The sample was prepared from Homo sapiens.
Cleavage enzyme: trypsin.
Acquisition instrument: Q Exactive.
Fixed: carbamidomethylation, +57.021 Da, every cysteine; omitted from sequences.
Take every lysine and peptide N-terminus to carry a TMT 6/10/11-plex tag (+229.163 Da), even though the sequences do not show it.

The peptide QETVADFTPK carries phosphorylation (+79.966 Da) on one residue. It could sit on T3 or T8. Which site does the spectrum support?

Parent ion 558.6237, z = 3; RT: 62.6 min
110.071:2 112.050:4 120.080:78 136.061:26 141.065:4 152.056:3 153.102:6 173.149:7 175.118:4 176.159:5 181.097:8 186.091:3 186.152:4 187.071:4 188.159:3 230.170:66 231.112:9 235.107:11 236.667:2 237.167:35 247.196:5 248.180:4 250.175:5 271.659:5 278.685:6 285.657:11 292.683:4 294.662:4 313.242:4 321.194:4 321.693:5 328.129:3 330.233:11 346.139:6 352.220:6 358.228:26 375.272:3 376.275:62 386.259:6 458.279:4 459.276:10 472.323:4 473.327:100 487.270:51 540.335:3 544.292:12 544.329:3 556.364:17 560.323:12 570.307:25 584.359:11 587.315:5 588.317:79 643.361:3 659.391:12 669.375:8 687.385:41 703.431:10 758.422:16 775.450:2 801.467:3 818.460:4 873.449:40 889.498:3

The modification is placed on T8, which gives QETVADFT(ph)PK. The ion evidence from b3 at 588.317, b4 at 687.385 and b6 at 873.449 matches a modified T8 and not a modification on T3.

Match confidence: confident, 99%
Explained peaks: 120.080 (F immonium); 187.071 (int(AD)); 230.170 (whole tag); 237.167 (y2++); 278.685 (y3-H3PO4++); 330.233 (a1); 352.220 (y4-H3PO4++); 358.228 (b1); 376.275 (y1); 459.276 (a2); 473.327 (y2); 487.270 (b2); 556.364 (y3-H3PO4); 560.323 (a3); 570.307 (b3-H2O); 588.317 (b3); 659.391 (a4); 669.375 (b4-H2O); 687.385 (b4); 703.431 (y4-H3PO4); 758.422 (b5); 818.460 (y5-H3PO4); 873.449 (b6); 889.498 (y6-H3PO4)